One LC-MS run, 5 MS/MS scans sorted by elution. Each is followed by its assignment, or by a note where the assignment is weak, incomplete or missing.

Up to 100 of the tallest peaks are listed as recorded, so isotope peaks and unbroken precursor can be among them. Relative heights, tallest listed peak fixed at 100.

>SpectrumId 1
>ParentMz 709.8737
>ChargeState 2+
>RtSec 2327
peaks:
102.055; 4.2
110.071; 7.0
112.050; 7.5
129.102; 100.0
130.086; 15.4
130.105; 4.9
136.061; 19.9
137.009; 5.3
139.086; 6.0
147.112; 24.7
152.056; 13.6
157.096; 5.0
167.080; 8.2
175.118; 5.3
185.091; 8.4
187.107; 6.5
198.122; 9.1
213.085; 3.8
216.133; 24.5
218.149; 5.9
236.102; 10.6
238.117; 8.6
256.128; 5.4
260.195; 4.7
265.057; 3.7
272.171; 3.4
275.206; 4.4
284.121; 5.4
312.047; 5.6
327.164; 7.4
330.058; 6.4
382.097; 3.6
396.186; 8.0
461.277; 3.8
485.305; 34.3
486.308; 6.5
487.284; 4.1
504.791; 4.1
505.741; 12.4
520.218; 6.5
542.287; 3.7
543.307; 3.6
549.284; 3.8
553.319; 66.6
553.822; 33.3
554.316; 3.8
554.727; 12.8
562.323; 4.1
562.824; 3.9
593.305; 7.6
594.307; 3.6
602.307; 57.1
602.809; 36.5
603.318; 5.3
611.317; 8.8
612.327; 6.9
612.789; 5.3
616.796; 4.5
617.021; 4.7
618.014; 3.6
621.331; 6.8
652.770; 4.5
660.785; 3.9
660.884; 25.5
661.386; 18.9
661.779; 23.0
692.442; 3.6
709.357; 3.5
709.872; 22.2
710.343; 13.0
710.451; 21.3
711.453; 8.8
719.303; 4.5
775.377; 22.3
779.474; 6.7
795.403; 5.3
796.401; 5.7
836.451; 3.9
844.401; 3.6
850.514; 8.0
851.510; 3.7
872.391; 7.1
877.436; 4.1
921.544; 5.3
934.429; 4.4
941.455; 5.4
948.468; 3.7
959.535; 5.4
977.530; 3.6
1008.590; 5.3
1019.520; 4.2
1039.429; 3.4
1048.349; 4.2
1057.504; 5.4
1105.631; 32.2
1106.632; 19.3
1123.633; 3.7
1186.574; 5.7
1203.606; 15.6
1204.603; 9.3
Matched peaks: 129.102 (y1-H2O+) | 130.086 (y1-NH3+) | 130.105 (y1-H2O+ 13C) | 147.112 (y1+) | 157.096 (internal PS-CO) | 167.080 (internal PS-H2O) | 185.091 (internal PS) | 198.122 (b2-H2O+) | 216.133 (b2+) | 238.117 (internal PSA-H2O) | 256.128 (internal PSA) | 260.195 (y2+) | 265.057 (internal S(ph)P) | 327.164 (internal PSAA) | 461.277 (y10-H3PO4++) | 485.305 (y5+) | 486.308 (y5+ 13C) | 504.791 (y11-H3PO4++) | 542.287 (b6+) | 553.319 (y12-H3PO4++) | 553.822 (y12-H3PO4++ 13C) | 593.305 (y12-H2O++) | 602.307 (y12++) | 602.809 (y12++ 13C) | 611.317 (b7-H3PO4+) | 660.884 (parent-H3PO4++) | 661.386 (parent-H3PO4++ 13C) | 709.872 (parent++) | 779.474 (y8-H3PO4+) | 836.451 (b9-H3PO4+) | 850.514 (y9-H3PO4+) | 851.510 (y9-H3PO4+ 13C) | 921.544 (y10-H3PO4+) | 934.429 (b9+) | 1019.520 (y10+) | 1105.631 (y12-H3PO4+) | 1106.632 (y12-H3PO4+ 13C) | 1186.574 (y12-NH3+) | 1203.606 (y12+) | 1204.603 (y12+ 13C)
Interpretation: SKPSAAS(ph)PKPGALK
Probability: 0.99
Lower-ranked matches: none close
Modified residues: phosphorylation on S7
Elemental formula: C59H104N17O21P
Backbone bonds with an ion: 6 of 13

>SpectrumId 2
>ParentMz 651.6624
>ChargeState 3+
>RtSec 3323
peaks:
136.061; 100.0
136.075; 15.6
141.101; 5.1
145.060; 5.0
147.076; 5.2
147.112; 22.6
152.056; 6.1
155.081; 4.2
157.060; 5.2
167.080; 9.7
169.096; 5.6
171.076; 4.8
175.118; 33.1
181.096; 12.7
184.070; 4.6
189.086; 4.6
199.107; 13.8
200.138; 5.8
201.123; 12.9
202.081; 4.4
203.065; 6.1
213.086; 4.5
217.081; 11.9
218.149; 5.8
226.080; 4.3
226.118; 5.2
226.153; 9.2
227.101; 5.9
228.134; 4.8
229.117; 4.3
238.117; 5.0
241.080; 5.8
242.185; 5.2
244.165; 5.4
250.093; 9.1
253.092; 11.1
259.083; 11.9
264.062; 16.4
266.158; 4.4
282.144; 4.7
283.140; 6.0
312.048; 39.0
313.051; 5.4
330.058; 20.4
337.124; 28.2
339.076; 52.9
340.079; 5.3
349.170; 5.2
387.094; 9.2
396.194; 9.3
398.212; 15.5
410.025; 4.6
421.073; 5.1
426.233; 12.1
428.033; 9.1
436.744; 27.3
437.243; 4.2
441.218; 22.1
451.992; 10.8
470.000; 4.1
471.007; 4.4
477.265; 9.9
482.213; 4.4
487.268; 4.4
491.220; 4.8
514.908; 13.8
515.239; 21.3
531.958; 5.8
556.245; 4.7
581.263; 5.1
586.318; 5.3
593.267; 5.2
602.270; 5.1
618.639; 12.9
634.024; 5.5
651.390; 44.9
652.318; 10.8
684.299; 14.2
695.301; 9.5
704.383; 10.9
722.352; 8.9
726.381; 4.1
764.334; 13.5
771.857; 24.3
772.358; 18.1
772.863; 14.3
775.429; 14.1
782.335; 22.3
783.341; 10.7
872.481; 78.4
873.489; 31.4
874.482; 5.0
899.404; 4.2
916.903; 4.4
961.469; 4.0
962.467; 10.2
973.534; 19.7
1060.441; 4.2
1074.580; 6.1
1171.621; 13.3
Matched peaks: 147.112 (y1+) | 266.158 (b2+) | 283.140 (internal PAN) | 349.170 (y3+) | 436.744 (y8++) | 437.243 (y8++ 13C) | 477.265 (y4+) | 482.213 (b9-NH3++) | 487.268 (y9++) | 581.263 (b5+) | 586.318 (y11++) | 695.301 (b6+) | 704.383 (y6+) | 764.334 (b7-H2O+) | 775.429 (y7+) | 782.335 (b7+) | 783.341 (b7+ 13C) | 872.481 (y8+) | 873.489 (y8+ 13C) | 973.534 (y9+) | 1074.580 (y10+) | 1171.621 (y11+)
Interpretation: HKDAENSPTTPANLKSDK
Probability: 0.99
Lower-ranked matches: none close
Modified residues: none
Elemental formula: C81H133N25O31
Backbone bonds with an ion: 12 of 17

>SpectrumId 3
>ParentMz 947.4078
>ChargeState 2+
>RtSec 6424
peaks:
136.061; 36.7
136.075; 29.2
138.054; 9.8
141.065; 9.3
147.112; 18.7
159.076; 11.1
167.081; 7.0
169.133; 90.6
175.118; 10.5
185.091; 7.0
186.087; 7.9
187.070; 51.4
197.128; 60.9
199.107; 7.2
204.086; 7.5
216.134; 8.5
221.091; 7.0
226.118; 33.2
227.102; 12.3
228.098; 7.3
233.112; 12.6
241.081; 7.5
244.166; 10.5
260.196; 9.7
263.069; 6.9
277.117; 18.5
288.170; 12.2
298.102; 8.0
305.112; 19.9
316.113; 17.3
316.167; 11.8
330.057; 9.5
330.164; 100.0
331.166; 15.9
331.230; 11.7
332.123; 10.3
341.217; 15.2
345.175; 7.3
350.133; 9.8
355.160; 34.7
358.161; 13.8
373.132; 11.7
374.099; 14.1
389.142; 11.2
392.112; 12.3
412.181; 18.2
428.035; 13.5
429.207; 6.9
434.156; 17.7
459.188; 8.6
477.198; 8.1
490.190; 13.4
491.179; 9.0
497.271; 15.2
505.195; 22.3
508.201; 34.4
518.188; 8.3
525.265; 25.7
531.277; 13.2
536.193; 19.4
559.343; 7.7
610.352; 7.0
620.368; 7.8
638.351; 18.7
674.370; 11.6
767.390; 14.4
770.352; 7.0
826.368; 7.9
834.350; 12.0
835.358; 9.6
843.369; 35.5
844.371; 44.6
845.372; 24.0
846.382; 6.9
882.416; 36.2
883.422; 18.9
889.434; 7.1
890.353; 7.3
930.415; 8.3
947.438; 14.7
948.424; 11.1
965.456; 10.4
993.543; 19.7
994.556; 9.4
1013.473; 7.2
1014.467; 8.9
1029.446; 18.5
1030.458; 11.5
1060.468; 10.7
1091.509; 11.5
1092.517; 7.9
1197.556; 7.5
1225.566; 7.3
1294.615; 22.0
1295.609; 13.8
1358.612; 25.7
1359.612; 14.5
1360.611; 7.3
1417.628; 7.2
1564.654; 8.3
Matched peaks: none
Interpretation: not identified

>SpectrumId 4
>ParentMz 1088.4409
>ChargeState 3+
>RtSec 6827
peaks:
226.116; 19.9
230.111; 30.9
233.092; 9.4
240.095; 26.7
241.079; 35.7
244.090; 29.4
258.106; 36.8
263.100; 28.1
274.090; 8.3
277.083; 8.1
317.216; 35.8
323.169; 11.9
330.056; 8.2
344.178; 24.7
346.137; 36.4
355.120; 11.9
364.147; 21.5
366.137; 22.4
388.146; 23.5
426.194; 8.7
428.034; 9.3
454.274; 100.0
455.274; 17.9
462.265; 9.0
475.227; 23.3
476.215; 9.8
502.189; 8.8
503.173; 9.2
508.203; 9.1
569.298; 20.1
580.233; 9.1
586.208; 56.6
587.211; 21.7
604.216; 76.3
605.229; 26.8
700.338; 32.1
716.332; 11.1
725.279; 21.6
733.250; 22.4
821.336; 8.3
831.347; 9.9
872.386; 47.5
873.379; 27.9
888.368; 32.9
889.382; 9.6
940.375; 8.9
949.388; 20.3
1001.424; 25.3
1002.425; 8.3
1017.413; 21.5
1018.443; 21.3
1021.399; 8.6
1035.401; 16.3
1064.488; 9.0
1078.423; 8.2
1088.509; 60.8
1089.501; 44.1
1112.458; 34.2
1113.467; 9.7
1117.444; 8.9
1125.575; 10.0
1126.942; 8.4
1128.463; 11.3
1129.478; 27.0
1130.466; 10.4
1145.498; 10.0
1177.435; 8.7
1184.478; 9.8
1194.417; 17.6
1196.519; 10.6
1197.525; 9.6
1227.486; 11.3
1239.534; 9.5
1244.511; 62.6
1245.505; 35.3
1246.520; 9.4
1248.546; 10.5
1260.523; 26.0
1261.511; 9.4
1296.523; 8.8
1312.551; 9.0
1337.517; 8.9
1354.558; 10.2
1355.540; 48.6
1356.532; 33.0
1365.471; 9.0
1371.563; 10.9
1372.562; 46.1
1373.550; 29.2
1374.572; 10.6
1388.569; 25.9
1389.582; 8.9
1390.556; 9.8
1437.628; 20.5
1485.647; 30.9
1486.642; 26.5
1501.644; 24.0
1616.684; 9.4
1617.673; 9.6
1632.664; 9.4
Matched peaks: 230.111 (a2+) | 233.092 (internal TM) | 240.095 (b2-H2O+) | 241.079 (b2-NH3+) | 244.090 (internal DQ) | 258.106 (b2+) | 263.100 (internal FD) | 277.083 (internal M(ox)E) | 317.216 (y3+) | 346.137 (internal FDT-H2O) | 364.147 (internal FDT) | 388.146 (b3-NH3+) | 454.274 (y4+) | 455.274 (y4+ 13C) | 502.189 (b4-H2O+) | 503.173 (b4-NH3+) | 569.298 (y5+) | 604.216 (b5-NH3+) | 700.338 (y6+) | 872.386 (y8+) | 1001.424 (y9+) | 1002.425 (y9+ 13C) | 1112.458 (y10-NH3+) | 1113.467 (y10-NH3+ 13C) | 1129.478 (y10+) | 1194.417 (b10-NH3+) | 1227.486 (y11-NH3+) | 1244.511 (y11+) | 1245.505 (y11+ 13C) | 1354.558 (y12-H2O+) | 1355.540 (y12-NH3+) | 1356.532 (y12-NH3+ 13C) | 1365.471 (b12-H2O+) | 1372.562 (y12+) | 1485.647 (y13+) | 1486.642 (y13+ 13C) | 1616.684 (y14+)
Interpretation: QEFDTM(ox)EDQAGDYTMLQDQEGDMDHGLK
Probability: 0.55
Lower-ranked matches: QEFDTMEDQAGDYTM(ox)LQDQEGDMDHGLK (0.35)
Too few site-determining ions to place the modification firmly.

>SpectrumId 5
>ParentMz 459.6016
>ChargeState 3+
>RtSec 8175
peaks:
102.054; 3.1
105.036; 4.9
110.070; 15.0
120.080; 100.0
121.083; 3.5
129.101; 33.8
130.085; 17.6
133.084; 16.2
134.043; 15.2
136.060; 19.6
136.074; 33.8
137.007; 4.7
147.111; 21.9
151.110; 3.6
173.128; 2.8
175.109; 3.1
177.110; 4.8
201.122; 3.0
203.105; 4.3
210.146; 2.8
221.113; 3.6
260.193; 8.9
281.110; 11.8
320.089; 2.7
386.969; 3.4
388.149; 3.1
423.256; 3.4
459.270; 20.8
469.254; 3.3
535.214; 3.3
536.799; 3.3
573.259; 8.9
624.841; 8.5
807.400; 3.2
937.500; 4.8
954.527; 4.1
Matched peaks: 102.054 (imm(E)) | 129.101 (y1-H2O+) | 130.085 (y1-NH3+) | 136.074 (imm(Y)) | 147.111 (y1+) | 260.193 (y2+) | 423.256 (y3+) | 469.254 (b9-NH3++) | 624.841 (y11++) | 937.500 (b9-NH3+) | 954.527 (b9+)
Interpretation: KGERADLIAYLK
Probability: 0.90
Lower-ranked matches: none close
Modified residues: none
Elemental formula: C62H105N17O18
Backbone bonds with an ion: 4 of 11

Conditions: Species in the dataset: Macaca mulatta and Rattus norvegicus. Cleavage enzyme: trypsin. Data were collected on Q Exactive.